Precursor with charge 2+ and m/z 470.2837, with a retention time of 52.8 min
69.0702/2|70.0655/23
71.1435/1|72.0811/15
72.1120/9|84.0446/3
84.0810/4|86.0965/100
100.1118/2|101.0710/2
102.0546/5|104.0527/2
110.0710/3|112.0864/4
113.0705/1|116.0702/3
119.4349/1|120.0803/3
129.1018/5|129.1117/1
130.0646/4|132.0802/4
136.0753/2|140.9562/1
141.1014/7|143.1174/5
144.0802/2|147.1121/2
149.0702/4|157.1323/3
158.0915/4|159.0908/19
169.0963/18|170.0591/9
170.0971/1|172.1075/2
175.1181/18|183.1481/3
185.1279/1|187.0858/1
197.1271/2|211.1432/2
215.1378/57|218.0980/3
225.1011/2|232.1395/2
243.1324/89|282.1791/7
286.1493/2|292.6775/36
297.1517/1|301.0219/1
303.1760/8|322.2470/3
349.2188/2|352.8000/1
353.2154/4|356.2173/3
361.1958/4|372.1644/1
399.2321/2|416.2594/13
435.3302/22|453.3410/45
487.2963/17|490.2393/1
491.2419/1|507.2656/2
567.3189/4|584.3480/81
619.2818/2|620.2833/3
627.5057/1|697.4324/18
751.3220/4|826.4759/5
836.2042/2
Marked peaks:
175.1181: y1 +R
232.1395: y2 +G
303.1760: y3 +A
416.2594: y4 +I
487.2963: y5 +A
584.3480: y6 +P
292.6775: y6 2+
697.4324: y7 +L
349.2188: y7 2+
826.4759: y8 +E
243.1324: b2 +IE
356.2173: b3 +L
158.0915: y1-NH3
286.1493: y3-NH3
399.2321: y4-NH3
567.3189: y6-NH3
215.1378: a2
141.1014: internal PA-CO
157.1323: internal AI-CO
169.0963: internal PA
183.1481: internal LP-CO
185.1279: internal AI
211.1432: internal LP
282.1791: internal LPA
353.2154: internal PAIA
70.0655: P immonium
84.0446: E-H2O immonium
86.0965: L/I immonium
102.0546: E immonium
112.0864: R-NH3 immonium
129.1117: R immonium
ID: IELPAIAGR (99%)
Formula: C42H74N12O12
Matched intensity: 72%
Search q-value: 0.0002
From protein: Outer membrane protein assembly factor BamA (NITMOv2_3540, A0A0K2GH52)
Protein positions: 55-63
Neutral mass: 938.553 Da

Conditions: The sample was obtained from Nitrospira moscoviensis. Sample conditions: run type: fraction series; strain: M-1; genome: NZ_CP011801.1; material: cells; medium: NOB mineral salts medium with nitrite; setting: membrane bioreactor, steady state; extract: soluble protein fraction, high pH reversed-phase fractionated; fraction: high pH fraction 5. enzyme=trypsin. For these measurements the instrument was Q Exactive.